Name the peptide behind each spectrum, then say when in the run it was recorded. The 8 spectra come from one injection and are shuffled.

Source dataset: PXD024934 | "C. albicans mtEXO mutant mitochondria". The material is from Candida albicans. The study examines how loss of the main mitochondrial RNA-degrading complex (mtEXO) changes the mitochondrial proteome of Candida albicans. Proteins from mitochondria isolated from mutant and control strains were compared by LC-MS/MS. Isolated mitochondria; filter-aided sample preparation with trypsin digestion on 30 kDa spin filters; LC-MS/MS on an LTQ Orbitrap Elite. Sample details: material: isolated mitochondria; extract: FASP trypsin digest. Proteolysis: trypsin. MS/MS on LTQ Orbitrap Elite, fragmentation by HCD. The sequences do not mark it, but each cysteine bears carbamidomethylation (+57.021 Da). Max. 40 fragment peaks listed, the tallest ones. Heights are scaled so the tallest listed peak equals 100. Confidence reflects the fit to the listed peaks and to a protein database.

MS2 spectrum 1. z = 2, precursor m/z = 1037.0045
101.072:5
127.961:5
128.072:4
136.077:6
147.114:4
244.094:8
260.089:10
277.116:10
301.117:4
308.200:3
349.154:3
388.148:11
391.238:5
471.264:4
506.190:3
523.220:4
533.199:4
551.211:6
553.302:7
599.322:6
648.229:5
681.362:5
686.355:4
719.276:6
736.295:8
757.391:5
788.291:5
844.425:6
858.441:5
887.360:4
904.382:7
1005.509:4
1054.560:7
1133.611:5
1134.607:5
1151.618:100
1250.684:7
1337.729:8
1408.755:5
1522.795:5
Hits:
  SGDQYNASVPPLYQSATFK, 0.99
Assigned peaks:
- 1151.618: y10
- 388.148: b4
- 260.089: b3
- 1337.729: y12
- 244.094: int DQ
- 736.295: b7
- 1250.684: y11
- 553.302: y5
- 904.382: b9-H2O
- 1054.560: y9
- 551.211: b5
- 844.425: y7
- 136.077: immonium Y
- 599.322: int PPLYQ
- 1134.607: y10-H2O iso1
- 1133.611: y10-H2O
- 648.229: b6-NH3
- 101.072: immonium Q
- 1408.755: y13
- 1522.795: y14
- 681.362: y6
- 686.355: int PPLYQS
- 533.199: b5-H2O
- 471.264: int PPLY
- 523.220: a5
- 147.114: y1
- 301.117: int GDQ
- 349.154: int YNA
- 308.200: int PPL
RT (min): 93.7

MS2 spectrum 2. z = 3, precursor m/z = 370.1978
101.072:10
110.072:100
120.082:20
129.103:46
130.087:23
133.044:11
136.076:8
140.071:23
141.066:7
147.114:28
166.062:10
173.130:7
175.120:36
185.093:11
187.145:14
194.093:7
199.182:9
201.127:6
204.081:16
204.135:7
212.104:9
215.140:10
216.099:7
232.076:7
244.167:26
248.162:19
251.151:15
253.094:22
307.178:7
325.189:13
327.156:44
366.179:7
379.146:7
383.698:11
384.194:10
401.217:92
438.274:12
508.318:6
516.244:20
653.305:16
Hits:
  QTLIHDPER, 0.99
Assigned peaks:
- 110.072: immonium H
- 401.217: y3
- 327.156: y5++
- 175.120: y1
- 253.094: int HD
- 516.244: y4
- 653.305: y5
- 251.151: int IH
- 187.145: int TL-CO
- 325.189: b3-H2O
- 438.274: b4-H2O
- 383.698: y6++
- 101.072: a1
- 215.140: int TL
- 384.194: y3-NH3
- 212.104: b2-H2O
- 366.179: int IHD
RT (min): 31.1

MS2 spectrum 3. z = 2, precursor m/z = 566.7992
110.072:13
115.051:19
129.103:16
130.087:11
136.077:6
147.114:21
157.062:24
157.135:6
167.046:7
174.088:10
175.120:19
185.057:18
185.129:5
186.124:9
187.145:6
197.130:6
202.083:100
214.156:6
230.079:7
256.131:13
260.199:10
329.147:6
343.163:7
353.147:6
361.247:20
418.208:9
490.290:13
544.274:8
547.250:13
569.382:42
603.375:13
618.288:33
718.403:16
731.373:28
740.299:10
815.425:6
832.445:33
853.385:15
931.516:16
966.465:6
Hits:
  SNVNDIETLK, 0.99
Assigned peaks:
- 202.083: b2
- 832.445: y7
- 147.114: y1
- 361.247: y3
- 185.057: b2-NH3
- 931.516: y8
- 718.403: y6
- 129.103: y1-H2O
- 490.290: y4
- 603.375: y5
- 130.087: y1-NH3
- 174.088: a2
- 260.199: y2
- 343.163: int NDI
- 230.079: int ND
- 815.425: y7-NH3
- 329.147: int VND
RT (min): 49.7

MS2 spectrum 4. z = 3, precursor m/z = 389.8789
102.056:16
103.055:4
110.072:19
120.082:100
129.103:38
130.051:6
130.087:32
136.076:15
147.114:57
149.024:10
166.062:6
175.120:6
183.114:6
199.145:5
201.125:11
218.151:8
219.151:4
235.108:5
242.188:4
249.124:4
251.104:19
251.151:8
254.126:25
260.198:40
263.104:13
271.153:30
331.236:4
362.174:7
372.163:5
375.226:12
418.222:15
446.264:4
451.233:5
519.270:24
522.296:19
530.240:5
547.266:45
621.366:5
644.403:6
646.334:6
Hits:
  NRFEVFDIK, 0.99
Assigned peaks:
- 120.082: immonium F
- 147.114: y1
- 547.266: b4
- 260.198: y2
- 129.103: y1-H2O
- 130.087: y1-NH3
- 271.153: b2
- 254.126: b2-NH3
- 519.270: a4
- 522.296: y4
- 102.056: immonium E
- 418.222: b3
- 263.104: int FD
- 375.226: y3
- 362.174: int VFD
- 646.334: b5
- 530.240: b4-NH3
- 621.366: y5
- 235.108: int FD-CO
- 242.188: y2-H2O
RT (min): 77.5

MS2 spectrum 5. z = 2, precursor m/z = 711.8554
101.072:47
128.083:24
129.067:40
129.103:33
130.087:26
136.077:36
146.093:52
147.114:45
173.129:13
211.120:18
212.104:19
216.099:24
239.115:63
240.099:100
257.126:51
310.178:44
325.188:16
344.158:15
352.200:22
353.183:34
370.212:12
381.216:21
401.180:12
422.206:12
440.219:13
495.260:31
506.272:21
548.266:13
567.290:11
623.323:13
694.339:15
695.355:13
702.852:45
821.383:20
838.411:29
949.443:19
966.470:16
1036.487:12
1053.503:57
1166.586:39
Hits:
  QQLSQQSQNAYK, 0.99
Assigned peaks:
- 240.099: b2-NH3
- 239.115: b2-H2O
- 1053.503: y9
- 257.126: b2
- 101.072: a1
- 147.114: y1
- 702.852: p-H2O++
- 310.178: y2
- 1166.586: y10
- 136.077: immonium Y
- 353.183: b3-NH3
- 129.103: y1-H2O
- 495.260: y4
- 838.411: y7
- 130.087: y1-NH3
- 216.099: int SQ
- 352.200: b3-H2O
- 381.216: y3
- 821.383: y7-NH3
- 949.443: y8-NH3
- 966.470: y8
- 344.158: int SQQ
- 623.323: y5
- 440.219: b4-NH3
- 695.355: b6-H2O
- 370.212: b3
- 401.180: int SQNA
- 567.290: b5-H2O
RT (min): 24.8

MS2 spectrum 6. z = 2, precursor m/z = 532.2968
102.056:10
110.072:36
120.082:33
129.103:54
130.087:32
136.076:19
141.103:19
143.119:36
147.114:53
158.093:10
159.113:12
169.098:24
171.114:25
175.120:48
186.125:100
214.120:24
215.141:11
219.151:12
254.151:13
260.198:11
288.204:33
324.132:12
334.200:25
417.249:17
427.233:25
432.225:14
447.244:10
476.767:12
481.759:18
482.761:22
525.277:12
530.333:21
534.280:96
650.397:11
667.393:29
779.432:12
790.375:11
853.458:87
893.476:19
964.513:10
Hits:
  VANEKDFLK, 0.99
Assigned peaks:
- 129.103: y1-H2O
- 147.114: y1
- 143.119: a2
- 120.082: immonium F
- 130.087: y1-NH3
- 171.114: b2
- 482.761: y8++
- 893.476: y7
- 779.432: y6
- 260.198: y2
- 650.397: y5
- 447.244: y7++
- 102.056: immonium E
- 964.513: y8
RT (min): 35.9

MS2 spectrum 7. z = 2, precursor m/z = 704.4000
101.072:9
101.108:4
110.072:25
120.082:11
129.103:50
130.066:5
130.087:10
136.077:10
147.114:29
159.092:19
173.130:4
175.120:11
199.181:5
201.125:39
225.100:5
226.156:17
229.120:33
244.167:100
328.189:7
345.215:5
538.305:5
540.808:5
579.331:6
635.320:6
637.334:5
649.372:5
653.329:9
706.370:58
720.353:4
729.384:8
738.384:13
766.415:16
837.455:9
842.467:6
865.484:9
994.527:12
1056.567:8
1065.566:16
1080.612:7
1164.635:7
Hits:
  DLVTSHLVEAVPK, 0.99
Assigned peaks:
- 244.167: y2
- 129.103: y1-H2O
- 201.125: a2
- 229.120: b2
- 147.114: y1
- 110.072: immonium H
- 226.156: y2-H2O
- 766.415: b7
- 1065.566: b10
- 994.527: b9
- 130.087: y1-NH3
- 865.484: b8
- 653.329: b6
- 1164.635: b11
- 1080.612: y10
- 328.189: b3
- 635.320: b6-H2O
- 540.808: y10++
- 225.100: int SH
- 101.108: immonium K
RT (min): 84.4

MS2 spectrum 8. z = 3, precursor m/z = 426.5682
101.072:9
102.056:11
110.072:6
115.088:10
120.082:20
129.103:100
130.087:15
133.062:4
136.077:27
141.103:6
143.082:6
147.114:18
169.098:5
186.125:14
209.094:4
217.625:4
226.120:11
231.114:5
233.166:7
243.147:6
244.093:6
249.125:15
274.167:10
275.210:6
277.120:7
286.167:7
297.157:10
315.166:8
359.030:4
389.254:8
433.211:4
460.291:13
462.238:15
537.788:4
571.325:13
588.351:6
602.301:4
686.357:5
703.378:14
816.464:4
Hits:
  GKEFIDQANKK, 0.99
Assigned peaks:
- 129.103: y1-H2O
- 120.082: immonium F
- 147.114: y1
- 130.087: y1-NH3
- 462.238: b4
- 249.125: int EF-CO
- 703.378: y6
- 186.125: b2
- 460.291: y4
- 571.325: y5-NH3
- 102.056: immonium E
- 297.157: b3-H2O
- 101.072: immonium Q
- 389.254: y3
- 315.166: b3
- 277.120: int EF
- 286.167: y5-NH3++
- 243.147: int NK
- 275.210: y2
- 588.351: y5
- 244.093: int DQ
- 169.098: b2-NH3
- 686.357: y6-NH3
- 816.464: y7
- 537.788: y9-H2O++
RT (min): 22.9